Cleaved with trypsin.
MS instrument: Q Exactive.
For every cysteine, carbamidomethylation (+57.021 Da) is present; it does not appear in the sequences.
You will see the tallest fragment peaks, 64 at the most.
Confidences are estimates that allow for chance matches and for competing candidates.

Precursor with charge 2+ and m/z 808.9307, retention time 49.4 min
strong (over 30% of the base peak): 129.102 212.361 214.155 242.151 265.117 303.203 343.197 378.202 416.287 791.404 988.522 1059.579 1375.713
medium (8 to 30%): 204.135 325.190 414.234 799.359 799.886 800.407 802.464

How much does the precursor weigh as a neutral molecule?
Applying (m/z − 1.00728) × 2 yields 1615.847 Da.

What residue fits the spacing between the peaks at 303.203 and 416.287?
Peak-to-peak difference 113.084; matches leucine or isoleucine (L/I), residue mass 113.084.

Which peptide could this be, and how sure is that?
QITTNAGEEASVIVGK
Estimated confidence: near certain, 99%

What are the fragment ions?
y1-H2O 129.102, y2 204.135, a2 214.155, b2 242.151, y3 303.203, b3-H2O 325.190, b3 343.197, y4 416.287, p-NH3(2+) 800.407, y8 802.464, y10 988.522, y11 1059.579, y14 1375.713

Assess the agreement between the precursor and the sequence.
The m/z calculates to 808.9281, so the error is +3.2 ppm.

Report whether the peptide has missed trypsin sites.
None present.